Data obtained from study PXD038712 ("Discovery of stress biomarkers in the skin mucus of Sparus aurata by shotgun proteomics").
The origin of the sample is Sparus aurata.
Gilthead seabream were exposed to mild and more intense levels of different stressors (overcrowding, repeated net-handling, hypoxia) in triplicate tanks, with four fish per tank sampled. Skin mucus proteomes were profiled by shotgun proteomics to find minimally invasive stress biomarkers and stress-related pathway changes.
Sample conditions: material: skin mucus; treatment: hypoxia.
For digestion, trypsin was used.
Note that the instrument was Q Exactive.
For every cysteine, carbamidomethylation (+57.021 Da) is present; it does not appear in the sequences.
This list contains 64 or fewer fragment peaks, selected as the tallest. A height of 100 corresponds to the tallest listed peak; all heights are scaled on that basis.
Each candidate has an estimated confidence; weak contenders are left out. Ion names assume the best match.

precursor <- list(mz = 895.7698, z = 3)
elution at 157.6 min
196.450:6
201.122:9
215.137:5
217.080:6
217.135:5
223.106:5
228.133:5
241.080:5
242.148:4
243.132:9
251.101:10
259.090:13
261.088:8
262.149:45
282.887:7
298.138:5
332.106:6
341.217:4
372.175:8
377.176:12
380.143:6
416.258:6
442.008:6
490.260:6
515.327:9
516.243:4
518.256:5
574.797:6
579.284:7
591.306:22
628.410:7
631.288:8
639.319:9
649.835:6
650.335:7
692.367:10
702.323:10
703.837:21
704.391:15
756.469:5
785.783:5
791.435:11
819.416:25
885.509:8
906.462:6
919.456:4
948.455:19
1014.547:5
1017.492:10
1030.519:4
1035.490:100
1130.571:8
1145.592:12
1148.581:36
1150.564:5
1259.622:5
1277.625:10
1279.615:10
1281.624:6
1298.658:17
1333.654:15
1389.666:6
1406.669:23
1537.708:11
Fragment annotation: y2 262.149; y3 377.176; y4 490.260; y5 591.306; y6 704.391; y7 819.416; y8 948.455; y11 1279.615; b5 579.284; b6 692.367; b7 791.435; b8 906.462; b9²⁺ 518.256; b10 1148.581; b10²⁺ 574.797; b11 1277.625; b11²⁺ 639.319; b12 1406.669; b12²⁺ 703.837; b13 1537.708; b9-H2O 1017.492; b10-H2O 1130.571; b11-H2O 1259.622; int IS 201.122; int IT 215.137; int SE 217.080; int EE-H2O 241.080; int IQ 242.148; int EL 243.132; int EE 259.090; int EM 261.088; int SED 332.106; int ELE 372.175
Best candidate: EAIQHIVDELEEMISEDITLDSR [secure]
Formula: C113H185N29O44S
Calculated monoisotopic mass: 2684.2851 Da
Error: +0.9 ppm
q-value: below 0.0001
Taxon: Sparus aurata
Precursor neutral mass: 2684.288 Da
Order taken from the database: E1-H5, I14-S15, S22-R23